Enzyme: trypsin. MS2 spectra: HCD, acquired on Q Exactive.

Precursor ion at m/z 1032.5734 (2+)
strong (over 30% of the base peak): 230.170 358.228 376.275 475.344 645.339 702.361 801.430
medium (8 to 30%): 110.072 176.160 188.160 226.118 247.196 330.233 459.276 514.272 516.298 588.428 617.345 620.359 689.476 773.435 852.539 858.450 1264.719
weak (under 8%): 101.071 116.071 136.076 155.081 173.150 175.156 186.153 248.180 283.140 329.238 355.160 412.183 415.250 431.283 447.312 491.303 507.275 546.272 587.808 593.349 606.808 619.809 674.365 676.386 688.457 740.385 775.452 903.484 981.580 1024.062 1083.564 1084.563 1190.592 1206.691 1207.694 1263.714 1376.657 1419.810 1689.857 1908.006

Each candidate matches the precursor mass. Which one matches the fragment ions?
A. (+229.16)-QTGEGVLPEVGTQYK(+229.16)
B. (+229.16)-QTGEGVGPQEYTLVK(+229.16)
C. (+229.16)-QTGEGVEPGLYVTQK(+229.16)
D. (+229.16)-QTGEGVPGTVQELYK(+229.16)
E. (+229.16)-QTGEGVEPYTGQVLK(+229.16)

Choose B, (+229.16)-QTGEGVGPQEYTLVK(+229.16).

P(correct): 99%
Fragment assignments: 101.07: immonium Q, 136.08: immonium Y, 155.08: GP internal, 226.12: PQ internal, 230.17: tag ion, 283.14: GPQ internal, 330.23: a(1), 355.16: PQE internal, 358.23: b(1), 376.28: y(1), 412.18: GPQE internal, 431.28: a(2), 459.28: b(2), 475.34: y(2), 516.30: b(3), 588.43: y(3), 617.35: a(4), 645.34: b(4), 674.37: a(5), 689.48: y(4), 702.36: b(5), 773.44: a(6), 801.43: b(6), 852.54: y(5), 858.45: b(7), 981.58: y(6), 1024.06: parent-17^2, 1083.56: b(9), 1084.56: b(9) M+1, 1206.69: y(8), 1207.69: y(8) M+1, 1263.71: y(9), 1264.72: y(9) M+1, 1419.81: y(11)